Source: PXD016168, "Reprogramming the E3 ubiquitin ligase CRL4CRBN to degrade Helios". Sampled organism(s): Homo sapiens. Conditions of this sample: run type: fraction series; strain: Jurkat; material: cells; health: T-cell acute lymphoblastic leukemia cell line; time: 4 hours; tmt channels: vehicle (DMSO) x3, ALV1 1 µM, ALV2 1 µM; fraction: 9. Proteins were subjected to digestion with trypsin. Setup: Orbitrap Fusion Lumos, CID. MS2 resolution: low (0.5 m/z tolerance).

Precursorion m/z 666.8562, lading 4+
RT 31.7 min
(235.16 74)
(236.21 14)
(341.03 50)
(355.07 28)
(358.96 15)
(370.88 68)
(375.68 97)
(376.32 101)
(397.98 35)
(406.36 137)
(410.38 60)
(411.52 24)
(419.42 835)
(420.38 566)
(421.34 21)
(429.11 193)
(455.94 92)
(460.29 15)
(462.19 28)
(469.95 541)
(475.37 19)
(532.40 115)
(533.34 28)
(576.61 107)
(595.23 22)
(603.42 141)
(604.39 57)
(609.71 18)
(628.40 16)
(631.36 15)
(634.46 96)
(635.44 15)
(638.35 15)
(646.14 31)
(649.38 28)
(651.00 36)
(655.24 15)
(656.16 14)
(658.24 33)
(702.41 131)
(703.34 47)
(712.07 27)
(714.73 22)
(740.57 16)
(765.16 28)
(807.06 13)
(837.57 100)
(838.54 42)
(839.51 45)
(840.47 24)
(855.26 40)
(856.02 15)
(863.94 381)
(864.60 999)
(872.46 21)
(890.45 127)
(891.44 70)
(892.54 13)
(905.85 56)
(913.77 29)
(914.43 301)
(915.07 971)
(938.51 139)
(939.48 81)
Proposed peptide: [TMT6plex]-TENQHVPTTSSSLTDPHAGVK[TMT6plex]
Assignment confidence: firm, 99%
Modified residues: a TMT 6/10/11-plex tag on the N-terminus and a TMT 6/10/11-plex tag on K21 | Theoretical neutral mass: 2663.3921 Da | Precursor error: +1.4 ppm | Intensity explained: 44% | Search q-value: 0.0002 | Source protein: Cyclin-dependent kinase 13 (CDK13, Q14004) | Position in protein: 1279-1299 | Taxon: Homo sapiens | Order not shown by the fragments: T1-E2, N3-Q4, P7-T8, T9-D15, G19-V20
Assignments:
(235.16 74) [unassigned]
(236.21 14) [unassigned]
(341.03 50) [unassigned]
(355.07 28) [unassigned]
(358.96 15) [unassigned]
(370.88 68) [y5++]
(375.68 97) [unassigned]
(376.32 101) [y1]
(397.98 35) [unassigned]
(406.36 137) [unassigned]
(410.38 60) [unassigned]
(411.52 24) [unassigned]
(419.42 835) [y6++]
(420.38 566) [unassigned]
(421.34 21) [unassigned]
(429.11 193) [unassigned]
(455.94 92) [unassigned]
(460.29 15) [b2]
(462.19 28) [unassigned]
(469.95 541) [b6++]
(475.37 19) [unassigned]
(532.40 115) [y3]
(533.34 28) [y3 iso1]
(576.61 107) [y15+++]
(595.23 22) [unassigned]
(603.42 141) [y4]
(604.39 57) [y4 iso1]
(609.71 18) [unassigned]
(628.40 16) [unassigned]
(631.36 15) [unassigned]
(634.46 96) [unassigned]
(635.44 15) [unassigned]
(638.35 15) [unassigned]
(646.14 31) [unassigned]
(649.38 28) [unassigned]
(651.00 36) [unassigned]
(655.24 15) [unassigned]
(656.16 14) [unassigned]
(658.24 33) [unassigned]
(702.41 131) [b4]
(703.34 47) [b4 iso1]
(712.07 27) [unassigned]
(714.73 22) [unassigned]
(740.57 16) [unassigned]
(765.16 28) [y13++]
(807.06 13) [unassigned]
(837.57 100) [y6]
(838.54 42) [y6 iso1]
(839.51 45) [b5]
(840.47 24) [b5 iso1]
(855.26 40) [unassigned]
(856.02 15) [unassigned]
(863.94 381) [y15++]
(864.60 999) [unassigned]
(872.46 21) [unassigned]
(890.45 127) [unassigned]
(891.44 70) [unassigned]
(892.54 13) [unassigned]
(905.85 56) [unassigned]
(913.77 29) [y16++]
(914.43 301) [b15++]
(915.07 971) [unassigned]
(938.51 139) [b6]
(939.48 81) [b6 iso1]